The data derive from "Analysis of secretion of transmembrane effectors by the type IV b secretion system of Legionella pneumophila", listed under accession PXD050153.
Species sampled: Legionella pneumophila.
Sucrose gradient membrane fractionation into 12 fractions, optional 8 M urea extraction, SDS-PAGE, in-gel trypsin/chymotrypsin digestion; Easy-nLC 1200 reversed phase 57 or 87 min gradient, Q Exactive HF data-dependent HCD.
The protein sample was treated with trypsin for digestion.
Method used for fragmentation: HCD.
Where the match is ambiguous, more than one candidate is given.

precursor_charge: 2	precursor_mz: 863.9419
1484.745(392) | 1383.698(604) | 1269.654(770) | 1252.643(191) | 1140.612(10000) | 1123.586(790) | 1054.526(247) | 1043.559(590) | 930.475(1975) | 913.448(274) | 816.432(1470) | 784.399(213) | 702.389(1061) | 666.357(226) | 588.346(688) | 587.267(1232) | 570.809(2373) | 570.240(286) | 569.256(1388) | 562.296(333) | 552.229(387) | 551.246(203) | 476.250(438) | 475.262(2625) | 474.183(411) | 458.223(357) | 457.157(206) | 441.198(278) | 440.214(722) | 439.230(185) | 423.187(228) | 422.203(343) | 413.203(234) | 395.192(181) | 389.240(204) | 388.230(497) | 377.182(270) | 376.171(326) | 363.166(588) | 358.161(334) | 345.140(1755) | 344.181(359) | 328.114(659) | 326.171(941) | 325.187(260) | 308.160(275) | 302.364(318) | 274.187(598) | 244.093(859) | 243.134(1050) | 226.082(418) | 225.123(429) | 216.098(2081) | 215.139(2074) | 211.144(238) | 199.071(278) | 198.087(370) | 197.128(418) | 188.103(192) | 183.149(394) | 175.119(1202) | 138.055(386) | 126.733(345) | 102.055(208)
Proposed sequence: EITNEPLNNNISNVR (50%); else EITNEPLNNNLSNVR (50%)
I/L variants: identical fragment masses.
Neutral mass: 1725.869 Da
Peak labels for the leading candidate: y1 (175.119), y2 (274.187), y3 (388.230), y4 (475.262), y5 (588.346), y6 (702.389), y7 (816.432), y8 (930.475), y9 (1043.559), y10 (1140.612), y10++ (570.809), y11 (1269.654), y12 (1383.698), y13 (1484.745), b2 (243.134), b3 (344.181), b4 (458.223), b5 (587.267), y8-NH3 (913.448), y10-NH3 (1123.586), y10-NH3++ (562.296), b2-H2O (225.123), b3-H2O (326.171), b4-H2O (440.214), b4-NH3 (441.198), b5-H2O (569.256), b5-NH3 (570.240), a1 (102.055), a2 (215.139), internal PL-CO (183.149), internal TN-CO (188.103), internal TN-H2O (198.087), internal PL (211.144), internal TN (216.098), internal NE-H2O (226.082), internal NE (244.093), internal PLN (325.187), internal TNE (345.140), internal PLNN (439.230), internal PLNNNI (666.357)